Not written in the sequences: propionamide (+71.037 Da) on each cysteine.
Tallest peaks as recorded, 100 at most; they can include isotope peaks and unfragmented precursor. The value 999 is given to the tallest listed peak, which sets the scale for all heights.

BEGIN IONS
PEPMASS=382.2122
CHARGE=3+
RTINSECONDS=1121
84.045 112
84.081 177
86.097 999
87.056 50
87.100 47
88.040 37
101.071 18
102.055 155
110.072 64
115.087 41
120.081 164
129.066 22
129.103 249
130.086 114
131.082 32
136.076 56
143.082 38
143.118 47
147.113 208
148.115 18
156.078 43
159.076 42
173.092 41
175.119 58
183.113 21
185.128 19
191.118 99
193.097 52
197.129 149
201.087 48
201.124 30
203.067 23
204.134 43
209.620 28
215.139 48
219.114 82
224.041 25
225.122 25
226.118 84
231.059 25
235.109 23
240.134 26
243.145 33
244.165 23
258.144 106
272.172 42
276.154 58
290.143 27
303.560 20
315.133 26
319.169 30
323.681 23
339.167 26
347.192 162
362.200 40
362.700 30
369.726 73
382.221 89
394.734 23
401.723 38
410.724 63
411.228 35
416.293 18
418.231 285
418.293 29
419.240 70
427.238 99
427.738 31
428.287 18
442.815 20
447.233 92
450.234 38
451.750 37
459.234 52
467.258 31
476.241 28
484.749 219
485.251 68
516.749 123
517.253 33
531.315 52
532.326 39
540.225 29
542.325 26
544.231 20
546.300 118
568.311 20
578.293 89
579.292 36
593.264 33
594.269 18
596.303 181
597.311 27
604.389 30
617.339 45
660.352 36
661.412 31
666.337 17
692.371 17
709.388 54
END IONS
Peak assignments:
m/z 86.097: Imm-L/I
m/z 418.231: y4
m/z 129.103: y1-H2O
m/z 147.113: y1
m/z 596.303: b5-H2O
m/z 84.081: Imm-K-NH3
m/z 347.192: y3
m/z 102.055: a1
m/z 130.086: y1-NH3
m/z 84.045: Imm-E-H2O
m/z 258.144: y2-H2O
m/z 276.154: y2
m/z 709.388: b6-H2O
m/z 531.315: y5
m/z 87.056: Imm-N
m/z 201.087: internal-AE
m/z 215.139: a2
m/z 87.100: Imm-L/I M+1
m/z 115.087: internal-AA-CO
m/z 173.092: internal-AE-CO
m/z 143.082: internal-AA
m/z 451.750: y8++
m/z 660.352: y6
m/z 243.145: internal-NK
m/z 467.258: b4-H2O
m/z 209.620: y4++
m/z 597.311: b5-H2O M+1
m/z 339.167: b3-H2O
m/z 225.122: b2-H2O
m/z 394.734: y7++
m/z 185.128: internal-LA
m/z 148.115: y1 M+1
Top hit: ELNKELAAEK
Est. probability: 99%
Monoisotopic mass: 1143.6136 Da | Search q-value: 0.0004 | Order not fixed by the main ion series: E1-L2

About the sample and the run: The sample was sourced from Bos taurus. Recorded for this sample: strain: German Holstein; material: kidney cortex and medulla; medium: total mixed ration, 15% crude protein. Enzymatic digestion was performed using trypsin. Acquisition instrument: Q Exactive HF.